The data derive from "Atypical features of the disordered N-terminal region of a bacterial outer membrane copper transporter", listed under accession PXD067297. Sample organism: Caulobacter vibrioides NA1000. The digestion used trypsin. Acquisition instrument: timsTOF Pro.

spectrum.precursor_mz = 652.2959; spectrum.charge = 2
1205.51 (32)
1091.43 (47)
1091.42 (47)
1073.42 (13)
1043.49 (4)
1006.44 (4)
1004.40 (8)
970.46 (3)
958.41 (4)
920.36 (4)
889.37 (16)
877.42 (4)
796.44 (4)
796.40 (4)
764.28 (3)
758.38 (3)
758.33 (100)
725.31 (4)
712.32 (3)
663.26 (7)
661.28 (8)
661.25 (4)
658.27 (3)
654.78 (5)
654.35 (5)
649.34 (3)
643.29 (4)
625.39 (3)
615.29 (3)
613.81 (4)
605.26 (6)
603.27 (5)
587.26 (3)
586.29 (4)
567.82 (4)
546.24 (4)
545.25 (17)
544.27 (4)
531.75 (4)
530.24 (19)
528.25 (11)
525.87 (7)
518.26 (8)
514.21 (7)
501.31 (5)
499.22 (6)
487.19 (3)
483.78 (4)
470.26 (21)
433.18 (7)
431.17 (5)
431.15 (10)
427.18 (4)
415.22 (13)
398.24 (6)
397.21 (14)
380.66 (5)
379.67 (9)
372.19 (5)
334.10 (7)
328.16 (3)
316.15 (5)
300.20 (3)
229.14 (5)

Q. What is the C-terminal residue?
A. The residue is histidine (H).

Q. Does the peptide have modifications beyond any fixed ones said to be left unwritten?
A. No, nothing to report.

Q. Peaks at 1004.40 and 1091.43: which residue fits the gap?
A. Subtraction gives 87.03, which matches the residue mass of serine (S) (87.03).

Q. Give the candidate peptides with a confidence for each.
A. VLSDMPMAMTAH
Probability correct: 99%

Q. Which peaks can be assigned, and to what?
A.
m/z 316.15: int. LSD
m/z 328.16: y3
m/z 379.67: y7^2+
m/z 397.21: b4-H2O
m/z 415.22: b4
m/z 431.17: int. MPMA
m/z 528.25: b5-H2O
m/z 530.24: y5
m/z 643.29: precursor-H2O^2+
m/z 661.28: y6
m/z 758.33: y7
m/z 889.37: y8
m/z 958.41: b9-H2O
m/z 1004.40: y9
m/z 1073.42: y10-H2O
m/z 1091.43: y10

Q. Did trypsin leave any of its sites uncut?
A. None present.

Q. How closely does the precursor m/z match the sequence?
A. A theoretical m/z of 652.2958 puts the error at +0.2 ppm.